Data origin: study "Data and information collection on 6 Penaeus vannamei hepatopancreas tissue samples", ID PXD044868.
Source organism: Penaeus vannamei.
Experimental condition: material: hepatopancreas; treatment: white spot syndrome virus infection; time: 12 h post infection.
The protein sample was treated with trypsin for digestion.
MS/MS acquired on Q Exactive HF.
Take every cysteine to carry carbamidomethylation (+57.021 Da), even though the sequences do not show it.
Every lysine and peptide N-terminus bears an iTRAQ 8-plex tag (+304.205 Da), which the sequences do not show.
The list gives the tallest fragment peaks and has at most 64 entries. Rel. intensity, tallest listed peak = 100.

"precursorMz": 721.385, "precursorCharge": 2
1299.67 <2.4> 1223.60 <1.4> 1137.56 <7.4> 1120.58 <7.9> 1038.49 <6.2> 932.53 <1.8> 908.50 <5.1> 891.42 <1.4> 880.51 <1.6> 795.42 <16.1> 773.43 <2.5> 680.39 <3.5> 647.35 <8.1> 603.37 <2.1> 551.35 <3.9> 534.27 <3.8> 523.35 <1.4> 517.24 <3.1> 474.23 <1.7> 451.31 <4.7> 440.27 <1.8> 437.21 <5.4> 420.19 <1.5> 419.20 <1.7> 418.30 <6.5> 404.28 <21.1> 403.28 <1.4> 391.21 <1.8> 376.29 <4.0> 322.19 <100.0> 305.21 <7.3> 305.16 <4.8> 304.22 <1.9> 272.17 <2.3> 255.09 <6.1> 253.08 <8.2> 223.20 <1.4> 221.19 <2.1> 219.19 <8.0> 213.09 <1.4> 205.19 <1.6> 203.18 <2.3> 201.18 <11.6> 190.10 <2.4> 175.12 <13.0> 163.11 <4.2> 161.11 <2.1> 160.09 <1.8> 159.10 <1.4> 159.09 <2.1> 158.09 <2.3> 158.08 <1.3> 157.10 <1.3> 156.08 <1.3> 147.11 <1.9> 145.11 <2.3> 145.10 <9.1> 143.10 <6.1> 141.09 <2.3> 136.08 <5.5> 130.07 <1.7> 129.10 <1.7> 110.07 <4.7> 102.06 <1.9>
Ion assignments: 102.06 [imm(E)], 158.09 [y1-NH3], 175.12 [y1], 213.09 [PN(+0.98) internal], 305.16 [y2-NH3], 322.19 [y2], 376.29 [a1], 404.28 [b1], 419.20 [y3-H2O], 420.19 [y3-NH3], 437.21 [y3], 517.24 [y4-NH3], 523.35 [a2], 534.27 [y4], 551.35 [b2], 647.35 [y5], 680.39 [b3], 795.42 [b4], 880.51 [a5], 891.42 [y7], 908.50 [b5], 1038.49 [y8], 1120.58 [b7]
Leading candidate: VFEDLPN(+0.98)FR
Est. probability: 0.99
PTMs: deamidation on N7 | Theoretical neutral mass: 1440.7556 Da | Observed mass: 1440.755 Da | Residues the ladder does not order: none